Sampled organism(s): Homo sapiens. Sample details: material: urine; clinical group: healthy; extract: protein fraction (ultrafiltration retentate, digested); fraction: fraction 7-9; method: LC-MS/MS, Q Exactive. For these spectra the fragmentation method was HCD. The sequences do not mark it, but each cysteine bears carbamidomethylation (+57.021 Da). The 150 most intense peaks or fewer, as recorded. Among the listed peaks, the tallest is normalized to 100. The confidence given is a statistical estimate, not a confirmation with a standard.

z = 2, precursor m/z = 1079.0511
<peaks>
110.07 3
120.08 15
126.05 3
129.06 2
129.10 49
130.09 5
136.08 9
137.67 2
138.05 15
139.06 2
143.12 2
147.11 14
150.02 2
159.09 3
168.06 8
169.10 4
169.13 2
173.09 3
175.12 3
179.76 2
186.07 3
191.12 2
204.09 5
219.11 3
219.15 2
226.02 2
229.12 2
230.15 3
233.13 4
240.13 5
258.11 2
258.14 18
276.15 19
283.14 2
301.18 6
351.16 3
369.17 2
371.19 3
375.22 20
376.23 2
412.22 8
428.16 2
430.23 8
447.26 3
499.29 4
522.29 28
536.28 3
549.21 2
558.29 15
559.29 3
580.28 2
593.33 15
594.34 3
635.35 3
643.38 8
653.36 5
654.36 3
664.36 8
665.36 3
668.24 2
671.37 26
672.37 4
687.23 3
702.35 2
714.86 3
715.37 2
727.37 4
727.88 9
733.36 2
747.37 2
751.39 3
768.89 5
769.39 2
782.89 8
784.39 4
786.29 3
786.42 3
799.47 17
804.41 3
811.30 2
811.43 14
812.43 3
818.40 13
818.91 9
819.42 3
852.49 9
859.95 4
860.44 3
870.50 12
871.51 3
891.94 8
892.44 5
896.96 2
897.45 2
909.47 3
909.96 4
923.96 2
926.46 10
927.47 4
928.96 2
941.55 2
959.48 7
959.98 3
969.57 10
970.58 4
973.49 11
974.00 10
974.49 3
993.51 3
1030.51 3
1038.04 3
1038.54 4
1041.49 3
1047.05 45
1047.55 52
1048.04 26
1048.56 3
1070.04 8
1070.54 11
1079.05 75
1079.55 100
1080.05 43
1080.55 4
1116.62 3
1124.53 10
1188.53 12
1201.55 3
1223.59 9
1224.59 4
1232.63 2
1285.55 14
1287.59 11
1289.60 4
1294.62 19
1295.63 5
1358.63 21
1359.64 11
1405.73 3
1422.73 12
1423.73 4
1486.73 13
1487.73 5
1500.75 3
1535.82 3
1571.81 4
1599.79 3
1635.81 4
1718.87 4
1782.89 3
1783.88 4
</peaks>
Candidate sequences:
* ATKEQLKAVM[Oxidation]DDFAAFVEK - 99%
Modifications: oxidation on M10
Precursor error: +2.5 ppm
Matched intensity: 78%
Protein: Albumin (ALB, P02768)
Position in protein: 563-581
Measured neutral mass: 2156.088 Da
Explained peaks: 120.08 F immonium; 129.10 y1-18; 130.09 y1-17; 147.11 y1; 173.09 b2; 191.12 int. FA-28; 219.11 int. FA; 229.12 int. VE; 230.15 int. TK; 258.11 int. EQ; 258.14 y2-18; 276.15 y2; 301.18 b3; 371.19 int. EQL; 375.22 y3; 376.23 y3 M+1; 412.22 b4-18; 430.23 b4; 499.29 int. KEQL; 522.29 y4; 558.29 b5; 559.29 b5 M+1; 593.33 y5; 594.34 y5 M+1; 643.38 a6; 653.36 b6-18; 664.36 y6; 671.37 b6; 672.37 b6 M+1; 747.37 b13^2+; 782.89 b14^2+; 799.47 b7; 811.43 y7; 812.43 y7 M+1; 818.40 b15^2+; 852.49 b8-18; 870.50 b8; 871.51 b8 M+1; 891.94 b16^2+; 892.44 b16^2+ M+1; 896.96 y16-64^2+; 897.45 y16-64^2+ M+1; 926.46 y8; 927.47 y8 M+1; 928.96 y16^2+; 969.57 b9; 970.58 b9 M+1; 1041.49 y9; 1047.05 p-64^2+; 1047.55 p-64^2+ M+1; 1048.04 p-64^2+ M+2; 1070.04 p-18^2+; 1070.54 p-18^2+ M+1; 1079.05 p^2+; 1079.55 p^2+ M+1; 1080.05 p^2+ M+2; 1080.55 p^2+ M+3; 1116.62 b10; 1124.53 y10-64; 1188.53 y10; 1223.59 y11-64; 1224.59 y11-64 M+1; 1287.59 y11; 1294.62 y12-64; 1295.63 y12-64 M+1; 1358.63 y12; 1359.64 y12 M+1; 1422.73 y13-64; 1423.73 y13-64 M+1; 1486.73 y13; 1487.73 y13 M+1; 1535.82 y14-64; 1571.81 b15-64; 1599.79 y14; 1635.81 b15; 1718.87 b16-64; 1782.89 b16; 1783.88 b16 M+1